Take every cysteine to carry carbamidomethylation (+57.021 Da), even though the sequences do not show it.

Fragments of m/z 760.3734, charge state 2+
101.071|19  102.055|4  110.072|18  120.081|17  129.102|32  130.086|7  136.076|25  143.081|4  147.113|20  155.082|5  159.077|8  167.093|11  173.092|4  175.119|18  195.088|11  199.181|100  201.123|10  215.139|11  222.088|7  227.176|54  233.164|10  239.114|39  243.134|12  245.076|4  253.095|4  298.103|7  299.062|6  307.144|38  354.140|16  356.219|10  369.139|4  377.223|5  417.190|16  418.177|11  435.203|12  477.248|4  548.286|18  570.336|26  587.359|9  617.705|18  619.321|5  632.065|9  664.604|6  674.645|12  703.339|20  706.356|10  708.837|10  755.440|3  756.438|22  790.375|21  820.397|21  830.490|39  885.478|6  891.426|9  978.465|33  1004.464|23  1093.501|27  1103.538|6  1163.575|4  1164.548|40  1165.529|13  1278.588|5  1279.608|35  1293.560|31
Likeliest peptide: LLEADSANSALQCK (confident)
PTMs: only the fixed ones | Monoisotopic mass: 1518.7348 Da | Precursor error: -1.7 ppm | Share of listed intensity explained: 52% | Cleavages seen: 12 of 13 | Protein's organism: Trypanosoma brucei | Measured neutral mass: 1518.732 Da | Order not shown by the fragments: none
Fragment matches:
  199.181 a2
  227.176 b2
  1164.548 y11
  307.144 y2
  978.465 y9
  129.102 y1-H2O
  1293.560 y12
  1093.501 y10
  820.397 y7
  147.113 y1
  101.071 imm. Q
  548.286 y4
  417.190 y3-H2O
  243.134 internal-LE
  435.203 y3
  418.177 y3-NH3
  215.139 internal-LE-CO
  356.219 b3
  706.356 y6
  891.426 y8
  159.077 internal-SA
  130.086 y1-NH3
  619.321 y5
  102.055 imm. E

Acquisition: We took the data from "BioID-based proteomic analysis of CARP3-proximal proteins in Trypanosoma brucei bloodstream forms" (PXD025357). Sample from Trypanosoma brucei. Experimental condition: material: cells; time: bloodstream form. Digestion enzyme: trypsin. Analysis was carried out on Q Exactive. Note that fragments of known charge are reported as if singly charged.